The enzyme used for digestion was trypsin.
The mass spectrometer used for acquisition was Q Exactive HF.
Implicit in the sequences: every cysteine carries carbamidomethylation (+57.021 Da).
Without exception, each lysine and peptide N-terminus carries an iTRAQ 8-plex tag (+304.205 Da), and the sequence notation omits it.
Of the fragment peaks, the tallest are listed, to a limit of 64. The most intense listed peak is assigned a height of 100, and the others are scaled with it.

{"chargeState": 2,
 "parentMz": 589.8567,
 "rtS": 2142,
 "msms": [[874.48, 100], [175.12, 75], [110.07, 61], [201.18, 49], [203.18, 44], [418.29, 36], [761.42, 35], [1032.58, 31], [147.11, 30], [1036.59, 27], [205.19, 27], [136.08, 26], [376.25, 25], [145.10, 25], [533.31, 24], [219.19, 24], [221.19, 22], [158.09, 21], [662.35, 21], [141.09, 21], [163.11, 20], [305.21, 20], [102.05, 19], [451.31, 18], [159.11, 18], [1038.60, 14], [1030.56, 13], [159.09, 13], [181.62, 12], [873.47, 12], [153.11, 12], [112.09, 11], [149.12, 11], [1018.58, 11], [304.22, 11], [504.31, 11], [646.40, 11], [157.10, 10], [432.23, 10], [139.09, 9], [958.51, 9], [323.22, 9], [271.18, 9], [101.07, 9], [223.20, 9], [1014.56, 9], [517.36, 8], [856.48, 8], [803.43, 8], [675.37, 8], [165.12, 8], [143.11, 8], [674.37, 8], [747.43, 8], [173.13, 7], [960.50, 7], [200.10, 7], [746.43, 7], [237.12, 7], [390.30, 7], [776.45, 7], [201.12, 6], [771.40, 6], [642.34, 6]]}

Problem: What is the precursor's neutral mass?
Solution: 1177.699 Da, found by subtracting 1.00728 from the m/z and multiplying the difference by 2.

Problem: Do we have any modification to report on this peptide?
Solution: No, nothing to report.

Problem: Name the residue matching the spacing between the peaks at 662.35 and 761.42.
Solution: Between the peaks lies a gap of 99.07, matching valine (V), for which the residue mass is 99.07.

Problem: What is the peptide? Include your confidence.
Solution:
* LVESASLR [0.98]

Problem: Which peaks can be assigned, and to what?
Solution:
175.12  y1
533.31  y5
662.35  y6
761.42  y7
418.29  b1
517.36  b2
646.40  b3
158.09  y1-NH3
271.18  y2-NH3
390.30  a1
102.05  immonium E
112.09  immonium R-NH3

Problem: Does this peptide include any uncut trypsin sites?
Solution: There are none.

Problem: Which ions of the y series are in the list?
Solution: y1, y5, y6 and y7.

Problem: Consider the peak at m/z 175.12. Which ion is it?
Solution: What appears at m/z 175.12 is y1, namely the last residue (R), charge 1+.

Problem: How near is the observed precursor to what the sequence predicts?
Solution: The computed m/z is 589.8559; the error is therefore +1.3 ppm.